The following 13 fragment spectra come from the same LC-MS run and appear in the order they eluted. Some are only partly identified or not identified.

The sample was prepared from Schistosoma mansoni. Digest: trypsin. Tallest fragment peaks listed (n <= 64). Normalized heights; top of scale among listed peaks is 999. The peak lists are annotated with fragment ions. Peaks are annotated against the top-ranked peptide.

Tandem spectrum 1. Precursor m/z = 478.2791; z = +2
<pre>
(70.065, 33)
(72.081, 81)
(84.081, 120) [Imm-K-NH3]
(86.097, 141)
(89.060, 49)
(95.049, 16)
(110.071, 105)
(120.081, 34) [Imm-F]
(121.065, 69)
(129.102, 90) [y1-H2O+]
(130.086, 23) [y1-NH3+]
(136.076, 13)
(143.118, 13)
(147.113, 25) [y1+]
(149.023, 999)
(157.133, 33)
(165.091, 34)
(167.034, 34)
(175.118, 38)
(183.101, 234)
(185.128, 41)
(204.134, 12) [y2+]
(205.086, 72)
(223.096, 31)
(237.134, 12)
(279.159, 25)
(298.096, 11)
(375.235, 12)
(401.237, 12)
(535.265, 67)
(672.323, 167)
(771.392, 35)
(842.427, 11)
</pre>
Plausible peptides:
1. KKFEAFGK isolated at M+1: low

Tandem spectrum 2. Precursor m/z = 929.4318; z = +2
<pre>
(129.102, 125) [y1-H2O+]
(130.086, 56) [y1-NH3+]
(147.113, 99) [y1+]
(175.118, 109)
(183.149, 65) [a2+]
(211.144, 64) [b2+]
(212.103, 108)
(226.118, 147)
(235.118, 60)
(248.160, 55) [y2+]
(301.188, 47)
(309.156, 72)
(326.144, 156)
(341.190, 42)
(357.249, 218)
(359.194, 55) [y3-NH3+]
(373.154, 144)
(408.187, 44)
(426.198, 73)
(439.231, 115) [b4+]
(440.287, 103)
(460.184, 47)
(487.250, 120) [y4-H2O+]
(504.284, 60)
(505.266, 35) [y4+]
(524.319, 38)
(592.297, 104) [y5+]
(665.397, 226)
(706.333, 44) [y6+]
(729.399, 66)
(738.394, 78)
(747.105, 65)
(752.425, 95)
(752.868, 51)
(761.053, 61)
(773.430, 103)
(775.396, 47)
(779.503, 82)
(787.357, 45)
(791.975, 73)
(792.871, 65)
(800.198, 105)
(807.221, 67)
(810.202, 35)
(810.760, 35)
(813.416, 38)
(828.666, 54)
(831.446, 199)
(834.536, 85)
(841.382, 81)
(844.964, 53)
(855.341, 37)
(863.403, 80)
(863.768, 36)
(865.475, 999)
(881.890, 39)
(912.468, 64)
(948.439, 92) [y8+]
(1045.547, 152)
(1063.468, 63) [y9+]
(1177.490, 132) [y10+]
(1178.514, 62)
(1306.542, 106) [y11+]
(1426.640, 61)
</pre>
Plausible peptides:
1. IPNNLENN[+0.9840]NQNSEQTK: high
Modified residues: deamidation on N8; Molecular formula: C74H120N24O32; Theoretical neutral mass: 1856.8500 Da; Explained intensity: 22%; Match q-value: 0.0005

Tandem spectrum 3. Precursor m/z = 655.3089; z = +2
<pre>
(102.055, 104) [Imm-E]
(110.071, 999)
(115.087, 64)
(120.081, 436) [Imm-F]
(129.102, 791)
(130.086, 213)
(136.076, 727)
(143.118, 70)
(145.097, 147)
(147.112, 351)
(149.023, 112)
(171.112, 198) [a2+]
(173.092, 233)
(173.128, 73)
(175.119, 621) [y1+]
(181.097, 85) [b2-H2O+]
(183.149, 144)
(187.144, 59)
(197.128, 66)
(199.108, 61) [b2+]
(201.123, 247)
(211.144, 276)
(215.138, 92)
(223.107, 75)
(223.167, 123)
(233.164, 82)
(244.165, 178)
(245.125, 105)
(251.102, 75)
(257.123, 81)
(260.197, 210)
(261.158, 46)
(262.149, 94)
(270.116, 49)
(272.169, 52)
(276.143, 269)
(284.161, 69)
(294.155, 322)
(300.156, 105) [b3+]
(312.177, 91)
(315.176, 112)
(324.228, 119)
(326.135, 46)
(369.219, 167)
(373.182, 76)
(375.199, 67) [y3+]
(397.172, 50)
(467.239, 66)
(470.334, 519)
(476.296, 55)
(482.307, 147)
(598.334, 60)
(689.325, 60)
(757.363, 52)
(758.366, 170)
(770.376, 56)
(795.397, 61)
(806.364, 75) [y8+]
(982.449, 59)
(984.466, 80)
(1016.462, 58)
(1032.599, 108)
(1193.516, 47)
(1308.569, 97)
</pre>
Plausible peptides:
1. PTTGFSASADAER: low

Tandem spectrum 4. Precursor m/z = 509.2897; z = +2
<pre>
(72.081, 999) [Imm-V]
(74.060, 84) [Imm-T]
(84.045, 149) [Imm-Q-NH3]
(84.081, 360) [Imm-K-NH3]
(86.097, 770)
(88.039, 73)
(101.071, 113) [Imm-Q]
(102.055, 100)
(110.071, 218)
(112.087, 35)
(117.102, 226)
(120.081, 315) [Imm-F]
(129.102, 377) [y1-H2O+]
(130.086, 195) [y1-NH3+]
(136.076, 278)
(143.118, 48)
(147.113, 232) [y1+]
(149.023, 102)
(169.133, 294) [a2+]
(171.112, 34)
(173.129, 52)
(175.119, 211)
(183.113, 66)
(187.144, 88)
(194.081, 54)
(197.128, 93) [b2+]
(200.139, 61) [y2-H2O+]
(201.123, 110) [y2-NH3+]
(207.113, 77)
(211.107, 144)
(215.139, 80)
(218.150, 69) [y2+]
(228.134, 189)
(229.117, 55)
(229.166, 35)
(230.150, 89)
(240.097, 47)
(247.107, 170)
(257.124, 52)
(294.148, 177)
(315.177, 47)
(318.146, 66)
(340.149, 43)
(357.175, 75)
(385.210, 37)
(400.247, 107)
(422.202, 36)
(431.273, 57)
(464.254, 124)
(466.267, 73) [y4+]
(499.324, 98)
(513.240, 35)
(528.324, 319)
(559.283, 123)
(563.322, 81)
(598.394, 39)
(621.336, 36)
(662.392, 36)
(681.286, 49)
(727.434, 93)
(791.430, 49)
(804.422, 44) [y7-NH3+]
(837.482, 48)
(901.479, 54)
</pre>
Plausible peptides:
1. PVQQVTFAK: low

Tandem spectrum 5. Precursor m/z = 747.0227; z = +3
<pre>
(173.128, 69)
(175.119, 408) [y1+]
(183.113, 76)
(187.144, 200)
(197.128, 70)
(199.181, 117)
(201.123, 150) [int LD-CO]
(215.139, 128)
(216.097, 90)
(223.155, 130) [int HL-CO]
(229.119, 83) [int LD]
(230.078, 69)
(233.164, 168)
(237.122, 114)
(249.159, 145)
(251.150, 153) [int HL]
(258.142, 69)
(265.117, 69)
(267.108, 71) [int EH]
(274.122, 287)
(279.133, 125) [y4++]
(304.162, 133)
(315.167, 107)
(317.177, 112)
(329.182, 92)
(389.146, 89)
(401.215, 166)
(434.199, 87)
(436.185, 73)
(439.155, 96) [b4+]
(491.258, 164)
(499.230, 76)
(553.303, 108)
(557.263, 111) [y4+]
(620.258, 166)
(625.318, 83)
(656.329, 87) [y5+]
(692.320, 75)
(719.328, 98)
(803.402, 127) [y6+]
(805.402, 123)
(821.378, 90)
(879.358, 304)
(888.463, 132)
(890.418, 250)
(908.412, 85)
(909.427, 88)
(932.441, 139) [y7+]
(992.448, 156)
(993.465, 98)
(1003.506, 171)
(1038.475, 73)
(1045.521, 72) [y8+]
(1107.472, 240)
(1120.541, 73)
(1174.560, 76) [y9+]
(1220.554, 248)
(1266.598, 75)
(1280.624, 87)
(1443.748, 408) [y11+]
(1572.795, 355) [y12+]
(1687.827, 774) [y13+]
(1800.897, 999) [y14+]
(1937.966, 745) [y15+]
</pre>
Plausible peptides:
1. N[+0.9840]GEHLDEIREIEFVHNMR: high
Modified residues: deamidation on N1; Molecular formula: C95H147N29O32S; Theoretical neutral mass: 2238.0488 Da; Explained intensity: 48%

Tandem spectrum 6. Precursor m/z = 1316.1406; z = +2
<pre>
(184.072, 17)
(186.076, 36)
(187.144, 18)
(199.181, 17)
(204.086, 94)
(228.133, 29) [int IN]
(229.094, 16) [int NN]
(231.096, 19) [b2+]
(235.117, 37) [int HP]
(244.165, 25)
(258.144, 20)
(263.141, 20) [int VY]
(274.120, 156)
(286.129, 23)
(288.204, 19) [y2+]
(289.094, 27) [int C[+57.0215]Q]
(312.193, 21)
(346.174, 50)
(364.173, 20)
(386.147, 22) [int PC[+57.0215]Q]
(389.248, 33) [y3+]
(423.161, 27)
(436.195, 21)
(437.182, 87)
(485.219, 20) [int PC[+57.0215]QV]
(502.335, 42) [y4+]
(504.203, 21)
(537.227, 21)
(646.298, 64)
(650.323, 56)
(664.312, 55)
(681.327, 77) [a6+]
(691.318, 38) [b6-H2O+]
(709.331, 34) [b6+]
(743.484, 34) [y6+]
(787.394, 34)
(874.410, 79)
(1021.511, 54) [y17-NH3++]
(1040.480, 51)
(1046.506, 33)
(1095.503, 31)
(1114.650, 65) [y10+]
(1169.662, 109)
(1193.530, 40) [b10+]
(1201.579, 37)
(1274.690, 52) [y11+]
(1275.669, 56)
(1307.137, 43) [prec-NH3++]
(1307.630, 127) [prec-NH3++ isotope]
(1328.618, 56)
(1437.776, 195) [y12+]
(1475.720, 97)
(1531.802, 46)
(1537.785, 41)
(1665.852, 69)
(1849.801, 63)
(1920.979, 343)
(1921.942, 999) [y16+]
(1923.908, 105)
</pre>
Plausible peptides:
1. ETINNHPC[+57.0215]QVYC[+57.0215]ASNVQIITLR isolated at M+1: high
Modified residues: carbamidomethylation on C8 and carbamidomethylation on C12; Molecular formula: C111H180N34O36S2; Theoretical neutral mass: 2629.2741 Da; Explained intensity: 49%; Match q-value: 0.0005

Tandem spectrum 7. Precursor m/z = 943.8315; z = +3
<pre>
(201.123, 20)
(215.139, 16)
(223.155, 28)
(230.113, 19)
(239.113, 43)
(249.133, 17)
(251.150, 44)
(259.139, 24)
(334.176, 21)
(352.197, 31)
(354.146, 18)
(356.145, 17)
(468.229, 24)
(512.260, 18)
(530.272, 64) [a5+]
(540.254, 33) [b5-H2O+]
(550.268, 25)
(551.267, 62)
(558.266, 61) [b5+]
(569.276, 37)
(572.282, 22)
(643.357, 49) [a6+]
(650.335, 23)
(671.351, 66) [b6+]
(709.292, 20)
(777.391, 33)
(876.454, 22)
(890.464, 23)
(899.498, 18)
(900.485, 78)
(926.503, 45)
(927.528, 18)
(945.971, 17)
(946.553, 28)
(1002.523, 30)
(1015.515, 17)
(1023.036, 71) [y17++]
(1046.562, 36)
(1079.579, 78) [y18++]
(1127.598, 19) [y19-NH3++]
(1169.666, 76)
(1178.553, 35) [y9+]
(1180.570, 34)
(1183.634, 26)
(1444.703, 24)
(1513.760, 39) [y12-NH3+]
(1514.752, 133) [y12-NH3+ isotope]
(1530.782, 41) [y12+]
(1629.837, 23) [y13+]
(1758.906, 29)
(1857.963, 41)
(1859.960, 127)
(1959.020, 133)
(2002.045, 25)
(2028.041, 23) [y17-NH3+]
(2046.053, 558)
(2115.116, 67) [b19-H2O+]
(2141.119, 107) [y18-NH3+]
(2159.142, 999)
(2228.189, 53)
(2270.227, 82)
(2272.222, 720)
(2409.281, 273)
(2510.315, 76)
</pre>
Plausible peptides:
1. VGYTHLLSVTQVPVRPFTHTQYER isolated at M+1: high
2. VGYTHLLSVTQ[+0.9840]VPVRPFTHTQYER: very low
Modified residues: none; Molecular formula: C129H198N36O36; Theoretical neutral mass: 2827.4769 Da; Explained intensity: 18%

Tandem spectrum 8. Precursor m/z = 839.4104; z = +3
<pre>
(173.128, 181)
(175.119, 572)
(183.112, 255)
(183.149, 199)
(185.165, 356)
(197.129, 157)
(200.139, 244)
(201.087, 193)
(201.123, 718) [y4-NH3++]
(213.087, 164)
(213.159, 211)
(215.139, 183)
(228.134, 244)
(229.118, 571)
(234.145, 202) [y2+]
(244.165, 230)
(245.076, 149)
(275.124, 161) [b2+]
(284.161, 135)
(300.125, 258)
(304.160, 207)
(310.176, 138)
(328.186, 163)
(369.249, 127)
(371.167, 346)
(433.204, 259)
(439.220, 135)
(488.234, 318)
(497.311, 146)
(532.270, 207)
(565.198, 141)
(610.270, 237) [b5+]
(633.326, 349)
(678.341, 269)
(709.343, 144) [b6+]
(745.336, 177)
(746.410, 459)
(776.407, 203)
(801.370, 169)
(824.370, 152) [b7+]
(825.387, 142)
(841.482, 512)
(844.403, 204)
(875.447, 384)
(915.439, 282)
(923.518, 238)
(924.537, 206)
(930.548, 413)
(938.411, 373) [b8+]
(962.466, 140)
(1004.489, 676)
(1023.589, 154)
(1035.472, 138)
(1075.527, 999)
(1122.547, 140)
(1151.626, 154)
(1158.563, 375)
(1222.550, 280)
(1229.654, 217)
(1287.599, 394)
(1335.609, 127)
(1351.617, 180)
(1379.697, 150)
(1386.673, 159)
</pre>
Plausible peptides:
1. HHATYVN[+0.9840]NLNIAEEQYAEAISK: very low

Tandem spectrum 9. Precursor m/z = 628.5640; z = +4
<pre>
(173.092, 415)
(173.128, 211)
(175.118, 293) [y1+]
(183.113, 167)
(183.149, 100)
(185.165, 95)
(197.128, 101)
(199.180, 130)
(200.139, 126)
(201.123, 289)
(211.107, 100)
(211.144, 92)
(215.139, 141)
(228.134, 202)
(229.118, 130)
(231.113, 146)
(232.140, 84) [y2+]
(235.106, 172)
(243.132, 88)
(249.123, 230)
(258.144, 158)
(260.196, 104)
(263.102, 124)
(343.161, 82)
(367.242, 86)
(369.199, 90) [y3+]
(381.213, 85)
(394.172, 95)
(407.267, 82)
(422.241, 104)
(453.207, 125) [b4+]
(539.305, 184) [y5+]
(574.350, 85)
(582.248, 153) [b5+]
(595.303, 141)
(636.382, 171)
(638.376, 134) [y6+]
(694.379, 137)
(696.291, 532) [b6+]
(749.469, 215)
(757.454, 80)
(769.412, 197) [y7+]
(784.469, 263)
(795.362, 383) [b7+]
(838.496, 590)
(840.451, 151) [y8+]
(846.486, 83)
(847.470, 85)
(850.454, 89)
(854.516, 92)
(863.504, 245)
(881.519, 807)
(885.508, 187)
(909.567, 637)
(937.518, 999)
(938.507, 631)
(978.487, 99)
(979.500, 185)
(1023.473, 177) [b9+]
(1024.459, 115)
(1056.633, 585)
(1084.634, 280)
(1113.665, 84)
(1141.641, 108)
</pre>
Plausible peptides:
1. HSDLENVLDIGGSGYP[+15.9949]AMVAVHGR isolated at M+1: low
2. HSDLENVLDIGGSGYPAM[+15.9949]VAVHGR isolated at M+1: very low

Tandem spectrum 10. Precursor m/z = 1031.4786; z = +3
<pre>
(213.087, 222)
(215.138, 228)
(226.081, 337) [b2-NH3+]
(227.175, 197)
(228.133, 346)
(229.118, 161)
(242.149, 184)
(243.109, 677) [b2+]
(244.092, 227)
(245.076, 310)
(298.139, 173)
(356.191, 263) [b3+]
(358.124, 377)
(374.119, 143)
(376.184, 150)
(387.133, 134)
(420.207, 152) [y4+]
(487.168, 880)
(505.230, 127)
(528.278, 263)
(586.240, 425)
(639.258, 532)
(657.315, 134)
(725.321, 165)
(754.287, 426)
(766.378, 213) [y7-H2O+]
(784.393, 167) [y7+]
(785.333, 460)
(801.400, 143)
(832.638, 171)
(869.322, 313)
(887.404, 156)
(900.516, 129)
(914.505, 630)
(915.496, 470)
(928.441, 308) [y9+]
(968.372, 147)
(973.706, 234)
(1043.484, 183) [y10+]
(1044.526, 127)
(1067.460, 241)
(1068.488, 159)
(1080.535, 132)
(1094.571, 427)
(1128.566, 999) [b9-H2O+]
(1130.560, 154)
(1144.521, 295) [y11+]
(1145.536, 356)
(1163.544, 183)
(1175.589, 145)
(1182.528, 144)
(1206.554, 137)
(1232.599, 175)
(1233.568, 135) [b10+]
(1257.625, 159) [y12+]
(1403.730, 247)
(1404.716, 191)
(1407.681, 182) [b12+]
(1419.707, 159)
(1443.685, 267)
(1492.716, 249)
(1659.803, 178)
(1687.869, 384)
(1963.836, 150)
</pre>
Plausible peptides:
1. NQLNWVLDYSSSDQNAITDGSHNLTN[+0.9840]GK: low

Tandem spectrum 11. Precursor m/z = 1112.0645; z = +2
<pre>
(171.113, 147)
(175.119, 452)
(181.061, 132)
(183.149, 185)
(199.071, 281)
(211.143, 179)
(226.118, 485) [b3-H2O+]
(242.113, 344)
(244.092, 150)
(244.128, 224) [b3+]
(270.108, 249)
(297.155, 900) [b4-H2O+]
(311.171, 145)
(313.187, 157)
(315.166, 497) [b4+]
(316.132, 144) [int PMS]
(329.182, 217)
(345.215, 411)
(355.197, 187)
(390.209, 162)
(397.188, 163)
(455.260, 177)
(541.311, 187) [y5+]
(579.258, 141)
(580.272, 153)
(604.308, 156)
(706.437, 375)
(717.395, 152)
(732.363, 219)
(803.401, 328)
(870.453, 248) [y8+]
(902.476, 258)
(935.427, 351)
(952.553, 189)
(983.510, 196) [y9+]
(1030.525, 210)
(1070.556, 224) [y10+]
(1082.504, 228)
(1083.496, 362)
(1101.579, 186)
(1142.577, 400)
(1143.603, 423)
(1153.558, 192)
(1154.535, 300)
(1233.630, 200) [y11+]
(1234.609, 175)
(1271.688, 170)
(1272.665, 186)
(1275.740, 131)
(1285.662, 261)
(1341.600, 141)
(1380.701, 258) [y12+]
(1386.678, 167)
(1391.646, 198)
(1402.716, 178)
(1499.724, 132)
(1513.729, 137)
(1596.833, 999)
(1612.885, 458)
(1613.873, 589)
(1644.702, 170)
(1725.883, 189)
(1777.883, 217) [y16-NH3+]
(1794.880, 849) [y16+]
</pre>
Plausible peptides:
1. GVSAIPMSVFYSISNQHLGSK isolated at M+1: high
Modified residues: none; Molecular formula: C99H156N26O30S; Theoretical neutral mass: 2221.1201 Da; Explained intensity: 27%; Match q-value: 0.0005

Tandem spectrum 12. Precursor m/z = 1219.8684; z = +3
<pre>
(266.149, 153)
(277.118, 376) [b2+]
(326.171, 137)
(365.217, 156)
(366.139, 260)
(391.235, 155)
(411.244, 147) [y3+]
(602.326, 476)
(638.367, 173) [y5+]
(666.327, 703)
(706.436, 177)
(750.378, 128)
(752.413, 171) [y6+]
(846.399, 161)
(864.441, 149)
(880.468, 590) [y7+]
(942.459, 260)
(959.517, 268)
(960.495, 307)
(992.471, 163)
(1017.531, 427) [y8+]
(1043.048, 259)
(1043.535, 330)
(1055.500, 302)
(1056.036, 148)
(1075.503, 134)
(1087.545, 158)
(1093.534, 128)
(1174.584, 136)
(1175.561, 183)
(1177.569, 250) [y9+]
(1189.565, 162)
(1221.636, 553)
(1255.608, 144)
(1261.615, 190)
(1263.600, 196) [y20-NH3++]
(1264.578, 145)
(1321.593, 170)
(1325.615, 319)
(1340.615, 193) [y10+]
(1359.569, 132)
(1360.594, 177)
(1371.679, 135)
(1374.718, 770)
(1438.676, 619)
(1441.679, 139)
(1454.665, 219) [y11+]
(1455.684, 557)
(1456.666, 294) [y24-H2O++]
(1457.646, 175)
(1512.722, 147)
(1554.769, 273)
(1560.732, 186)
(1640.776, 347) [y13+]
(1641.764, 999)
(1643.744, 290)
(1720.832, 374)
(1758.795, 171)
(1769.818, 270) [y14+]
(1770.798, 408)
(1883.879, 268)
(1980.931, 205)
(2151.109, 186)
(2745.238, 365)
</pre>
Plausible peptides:
1. EFYSEADASNC[+57.0215]MQQIIESVNYC[+57.0215]HQNNIVHR isolated at M+1: very low
2. EFYSEADASNC[+57.0215]MQQIIESVN[+0.9840]YC[+57.0215]HQNNIVHR: very low
3. EFYSEADASN[+0.9840]C[+57.0215]MQQIIESVNYC[+57.0215]HQNNIVHR: very low

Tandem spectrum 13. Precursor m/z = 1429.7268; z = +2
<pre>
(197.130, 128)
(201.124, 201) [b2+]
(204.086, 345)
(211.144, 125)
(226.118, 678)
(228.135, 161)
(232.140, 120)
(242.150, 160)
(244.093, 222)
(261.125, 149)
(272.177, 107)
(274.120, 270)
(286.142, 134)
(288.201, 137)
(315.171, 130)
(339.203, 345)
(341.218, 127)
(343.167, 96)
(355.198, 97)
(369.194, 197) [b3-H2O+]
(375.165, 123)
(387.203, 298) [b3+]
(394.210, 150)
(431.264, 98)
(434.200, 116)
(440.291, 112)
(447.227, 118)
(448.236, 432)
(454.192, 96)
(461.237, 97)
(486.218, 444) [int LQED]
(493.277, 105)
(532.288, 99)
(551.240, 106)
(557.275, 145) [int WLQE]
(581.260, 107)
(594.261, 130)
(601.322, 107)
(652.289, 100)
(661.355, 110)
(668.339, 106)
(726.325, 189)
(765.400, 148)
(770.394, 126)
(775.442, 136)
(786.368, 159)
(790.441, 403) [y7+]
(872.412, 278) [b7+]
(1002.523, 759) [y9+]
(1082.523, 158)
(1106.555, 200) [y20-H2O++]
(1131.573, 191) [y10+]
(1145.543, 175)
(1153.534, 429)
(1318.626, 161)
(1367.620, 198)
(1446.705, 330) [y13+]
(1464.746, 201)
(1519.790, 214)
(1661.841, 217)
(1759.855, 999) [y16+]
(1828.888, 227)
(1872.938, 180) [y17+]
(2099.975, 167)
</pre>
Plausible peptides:
1. LSWLQEDLIAEISEVEPDTSRGEIK isolated at M+1: high
Modified residues: none; Molecular formula: C125H201N31O45; Theoretical neutral mass: 2856.4393 Da; Explained intensity: 35%; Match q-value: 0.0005